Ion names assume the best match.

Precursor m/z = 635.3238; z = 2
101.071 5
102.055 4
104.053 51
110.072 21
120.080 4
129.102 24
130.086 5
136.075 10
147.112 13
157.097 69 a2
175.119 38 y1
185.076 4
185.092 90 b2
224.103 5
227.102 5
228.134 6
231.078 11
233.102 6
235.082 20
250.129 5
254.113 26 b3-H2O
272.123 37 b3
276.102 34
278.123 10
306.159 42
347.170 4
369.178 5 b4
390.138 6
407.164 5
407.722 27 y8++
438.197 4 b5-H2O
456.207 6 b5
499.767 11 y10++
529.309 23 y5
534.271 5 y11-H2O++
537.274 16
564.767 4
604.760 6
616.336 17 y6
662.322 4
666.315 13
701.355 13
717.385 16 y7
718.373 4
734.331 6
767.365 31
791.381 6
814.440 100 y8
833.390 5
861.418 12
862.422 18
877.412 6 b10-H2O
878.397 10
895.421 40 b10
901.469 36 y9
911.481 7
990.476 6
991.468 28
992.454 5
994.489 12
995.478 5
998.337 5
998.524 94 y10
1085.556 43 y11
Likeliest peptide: SPSPSPTSPGSLR [0.99]
Elemental formula: C53H88N16O20
Bonds covered: 9 of 12
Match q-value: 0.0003
Species: Mus musculus
Precursor neutral mass: 1268.633 Da
Residues whose order the peaks leave open: S1-P2, P9-G10, S11-L12

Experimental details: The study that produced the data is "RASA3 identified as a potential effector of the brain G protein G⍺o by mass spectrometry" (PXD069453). Species sampled: Mus musculus. The sample: material: whole brain lysate immunoprecipitate; treatment: anti-Gαo IP, GDP; dose: 100 µM nucleotide; extract: gel plug in-gel tryptic digest. Proteins were subjected to digestion with trypsin. Spectra from Q Exactive Plus.